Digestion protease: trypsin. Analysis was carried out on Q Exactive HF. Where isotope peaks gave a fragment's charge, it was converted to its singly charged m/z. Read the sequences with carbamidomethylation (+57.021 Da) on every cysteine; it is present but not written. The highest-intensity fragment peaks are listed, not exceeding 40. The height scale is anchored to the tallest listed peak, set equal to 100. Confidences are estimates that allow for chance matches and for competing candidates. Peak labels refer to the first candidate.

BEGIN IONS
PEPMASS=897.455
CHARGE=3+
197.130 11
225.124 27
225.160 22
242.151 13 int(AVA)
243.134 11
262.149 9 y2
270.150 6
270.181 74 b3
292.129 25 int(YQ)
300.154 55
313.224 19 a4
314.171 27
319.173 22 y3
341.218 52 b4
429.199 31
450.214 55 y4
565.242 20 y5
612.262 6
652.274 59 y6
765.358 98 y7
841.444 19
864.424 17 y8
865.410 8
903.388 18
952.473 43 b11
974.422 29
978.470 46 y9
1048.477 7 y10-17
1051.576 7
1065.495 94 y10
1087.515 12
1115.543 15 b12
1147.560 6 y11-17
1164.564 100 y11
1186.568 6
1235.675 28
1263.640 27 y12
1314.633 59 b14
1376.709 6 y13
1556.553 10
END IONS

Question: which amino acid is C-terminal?
Arginine (R).

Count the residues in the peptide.
27 amino acid residues.

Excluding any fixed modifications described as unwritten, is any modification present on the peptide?
Yes (deamidation on N8).

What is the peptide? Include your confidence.
  VAVAPDGN[+0.9840]GGLYQALVVSNVLSDMGSR - high

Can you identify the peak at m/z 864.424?
That peak, m/z 864.424, is y8: the last 8 residues (VLSDMGSR), charge 1+.